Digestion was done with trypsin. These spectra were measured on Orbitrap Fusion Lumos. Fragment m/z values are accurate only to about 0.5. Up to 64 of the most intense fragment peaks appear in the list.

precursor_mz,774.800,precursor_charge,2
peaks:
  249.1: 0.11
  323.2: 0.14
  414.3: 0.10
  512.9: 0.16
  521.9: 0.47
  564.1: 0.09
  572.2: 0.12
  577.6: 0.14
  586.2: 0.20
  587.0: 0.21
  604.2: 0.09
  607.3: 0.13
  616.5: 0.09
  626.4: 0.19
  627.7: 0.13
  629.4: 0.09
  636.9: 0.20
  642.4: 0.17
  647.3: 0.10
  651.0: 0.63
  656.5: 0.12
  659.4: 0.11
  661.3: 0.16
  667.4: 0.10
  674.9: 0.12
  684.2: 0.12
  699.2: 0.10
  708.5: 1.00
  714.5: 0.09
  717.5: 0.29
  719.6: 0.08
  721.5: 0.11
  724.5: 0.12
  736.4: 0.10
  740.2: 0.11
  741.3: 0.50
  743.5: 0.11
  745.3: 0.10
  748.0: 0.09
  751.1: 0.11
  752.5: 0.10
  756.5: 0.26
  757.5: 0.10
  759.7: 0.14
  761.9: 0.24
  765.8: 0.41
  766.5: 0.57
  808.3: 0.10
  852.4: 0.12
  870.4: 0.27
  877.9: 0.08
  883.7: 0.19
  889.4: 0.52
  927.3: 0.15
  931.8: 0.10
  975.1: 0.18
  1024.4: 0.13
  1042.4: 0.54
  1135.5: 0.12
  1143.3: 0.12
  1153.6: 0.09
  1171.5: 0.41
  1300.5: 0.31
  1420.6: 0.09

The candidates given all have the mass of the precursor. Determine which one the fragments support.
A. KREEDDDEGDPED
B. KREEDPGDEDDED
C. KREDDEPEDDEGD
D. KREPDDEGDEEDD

D (KREPDDEGDEEDD).

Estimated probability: 0.99
Interpreted peaks:
| m/z | ion |
|---|---|
| 249.1 | y(2) +DD |
| 808.3 | y(7) |
| 1135.5 | y(10) +PDD |
| 1420.6 | y(12) +RE |
| 414.3 | b(3) +KRE |
| 626.4 | b(5) +PD |
| 741.3 | b(6) +D |
| 870.4 | b(7) +E |
| 927.3 | b(8) +G |
| 1042.4 | b(9) +D |
| 521.9 | b(9) 2+ |
| 1171.5 | b(10) +E |
| 586.2 | b(10) 2+ |
| 1300.5 | b(11) +E |
| 651.0 | b(11) 2+ |
| 708.5 | b(12) 2+ +D |
| 852.4 | b(7)-H2O |
| 1024.4 | b(9)-H2O |
| 1153.6 | b(10)-H2O |
| 765.8 | parent-H2O 2+ |